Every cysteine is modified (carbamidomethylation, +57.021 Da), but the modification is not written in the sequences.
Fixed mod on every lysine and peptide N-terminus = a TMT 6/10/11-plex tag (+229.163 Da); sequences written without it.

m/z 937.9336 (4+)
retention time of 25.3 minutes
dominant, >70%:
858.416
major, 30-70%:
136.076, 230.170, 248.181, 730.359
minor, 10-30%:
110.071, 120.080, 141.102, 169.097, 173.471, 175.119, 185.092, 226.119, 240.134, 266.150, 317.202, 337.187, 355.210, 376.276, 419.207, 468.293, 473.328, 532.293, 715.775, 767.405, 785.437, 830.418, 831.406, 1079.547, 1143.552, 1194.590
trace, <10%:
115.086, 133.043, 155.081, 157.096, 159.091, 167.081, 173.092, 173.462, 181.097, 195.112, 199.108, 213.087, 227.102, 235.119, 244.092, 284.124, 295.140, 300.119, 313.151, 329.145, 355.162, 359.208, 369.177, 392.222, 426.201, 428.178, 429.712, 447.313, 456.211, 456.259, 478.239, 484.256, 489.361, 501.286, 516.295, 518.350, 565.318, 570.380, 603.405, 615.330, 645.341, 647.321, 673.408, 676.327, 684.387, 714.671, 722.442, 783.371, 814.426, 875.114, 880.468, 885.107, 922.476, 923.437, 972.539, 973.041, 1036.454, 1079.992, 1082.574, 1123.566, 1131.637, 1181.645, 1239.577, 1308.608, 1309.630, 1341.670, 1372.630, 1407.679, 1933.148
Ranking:
1. SPSNDQPPAAFPSDQGSTTYVNDPTNPSDIPM[+15.9949]R, probable
Modified residues: oxidation on M32 | Molecular formula: C156[13C]4H243N42[15N]O59S | Theoretical neutral mass: 3747.7162 Da | Precursor mass error: -2.9 ppm | Share of listed intensity explained: 51% | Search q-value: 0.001 | Neutral mass: 3747.705 Da | Residues the ladder does not order: P2-S3, P7-A9, P12-V21, N22-D23, P24-N26, P27-S28, P31-M32
Interpreted peaks: y1 = 175.119, y3 = 419.207, y4 = 532.293, y5 = 647.321, y7 = 831.406, y10 = 1143.552, y12 = 1372.630, b1 = 317.202, b3 = 501.286, b4 = 615.330, b5 = 730.359, b6 = 858.416, b9 = 1123.566, b10 = 1194.590, b11 = 1341.670, y3-CH4SO = 355.210, y4-CH4SO = 468.293, y7-CH4SO = 767.405, y10-CH4SO = 1079.547, a6 = 830.418, int PAA = 240.134, int PPA = 266.150, int PTN-H2O = 295.140, int PSD = 300.119, int PTN = 313.151, int VND = 329.145, int PPAA = 337.187, int VNDP = 426.201, int PSDQ = 428.178, int PPAAF = 484.256, F immonium = 120.080, Y immonium = 136.076, tag ion = 230.170

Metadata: The origin of the sample is Thermochaetoides thermophila. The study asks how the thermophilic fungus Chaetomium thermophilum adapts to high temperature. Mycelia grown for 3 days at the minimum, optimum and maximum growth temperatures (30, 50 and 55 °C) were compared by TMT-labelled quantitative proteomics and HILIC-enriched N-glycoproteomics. Sample conditions: strain: CGMCC 3.17990; material: mycelium; medium: CCM medium; time: 3 days growth; temperature: 30, 50 and 55 °C mixed in one TMT set; fraction: 2. Proteins were digested with trypsin. Acquired on Q Exactive Plus with HCD.